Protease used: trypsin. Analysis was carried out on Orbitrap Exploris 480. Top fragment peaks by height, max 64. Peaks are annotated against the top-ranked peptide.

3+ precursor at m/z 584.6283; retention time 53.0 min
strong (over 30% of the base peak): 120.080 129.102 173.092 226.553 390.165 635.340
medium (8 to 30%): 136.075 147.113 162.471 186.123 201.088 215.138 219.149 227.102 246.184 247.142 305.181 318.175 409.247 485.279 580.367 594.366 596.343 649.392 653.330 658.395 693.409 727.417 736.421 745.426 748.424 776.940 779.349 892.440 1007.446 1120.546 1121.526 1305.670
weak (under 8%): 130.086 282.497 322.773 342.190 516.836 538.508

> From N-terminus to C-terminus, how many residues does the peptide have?
Residues: 16.

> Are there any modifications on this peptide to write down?
Negative.

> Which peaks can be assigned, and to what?
120.080 imm(F), 129.102 y1-H2O, 130.086 y1-NH3, 147.113 y1, 173.092 a2, 201.088 b2, 305.181 y3, 653.330 y12^2, 727.417 b7-H2O, 745.426 b7, 779.349 y7, 892.440 y8, 1007.446 y9, 1120.546 y10, 1305.670 y12

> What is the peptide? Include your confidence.
- AEFVGKLDLSEEEGTK [confident]

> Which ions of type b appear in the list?
b2 and b7.

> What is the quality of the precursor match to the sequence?
The m/z should be 584.6281 in theory, so the error is +0.3 ppm.

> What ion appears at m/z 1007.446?
The signal at m/z 1007.446 corresponds to y9, namely the last 9 residues (DLSEEEGTK), charge 1+.